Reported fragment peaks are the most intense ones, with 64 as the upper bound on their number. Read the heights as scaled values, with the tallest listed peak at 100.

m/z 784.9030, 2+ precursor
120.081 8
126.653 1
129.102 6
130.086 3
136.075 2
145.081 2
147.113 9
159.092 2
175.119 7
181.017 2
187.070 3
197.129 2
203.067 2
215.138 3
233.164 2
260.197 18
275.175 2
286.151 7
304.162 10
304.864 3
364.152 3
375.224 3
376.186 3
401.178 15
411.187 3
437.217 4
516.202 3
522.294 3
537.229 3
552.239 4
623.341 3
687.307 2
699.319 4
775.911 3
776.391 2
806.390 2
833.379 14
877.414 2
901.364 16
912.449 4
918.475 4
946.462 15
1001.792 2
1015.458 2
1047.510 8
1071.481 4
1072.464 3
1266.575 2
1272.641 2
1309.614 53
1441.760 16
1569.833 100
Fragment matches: 147.113 -> y1 | 260.197 -> y2 | 375.224 -> y3 | 522.294 -> y4 | 623.341 -> y5 | 286.151 -> b2 | 401.178 -> b3 | 516.202 -> b4 | 833.379 -> b7 | 946.462 -> b8 | 1047.510 -> b9 | 1309.614 -> b11 | 129.102 -> y1-H2O | 130.086 -> y1-NH3 | 776.391 -> precursor-NH3++ | 197.129 -> internal LT-H2O | 215.138 -> internal LT | 364.152 -> internal TFD | 376.186 -> internal FDL | 120.081 -> imm(F)
Potential peptides:
1. ERN(deam)DLGFLTFDLK (confidence 0.98)
Mods: deamidation on N3 | Formula: C71H109N17O23 | Calculated mass: 1567.7882 Da | Mass error: +2.1 ppm | Explained intensity: 45% | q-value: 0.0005 | Measured neutral mass: 1567.791 Da

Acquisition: Organisms in this study: Spodoptera frugiperda and Trichoplusia ni. Conditions of this sample: strain: High Five; material: cells; extract: tryptic peptides, high pH reversed-phase prefractionated; method: MaxQuant Andromeda peak list, HCD FTMS. The protein sample was treated with trypsin for digestion. The peak lists were processed by MaxQuant, which moves fragments of known charge to their 1+ m/z.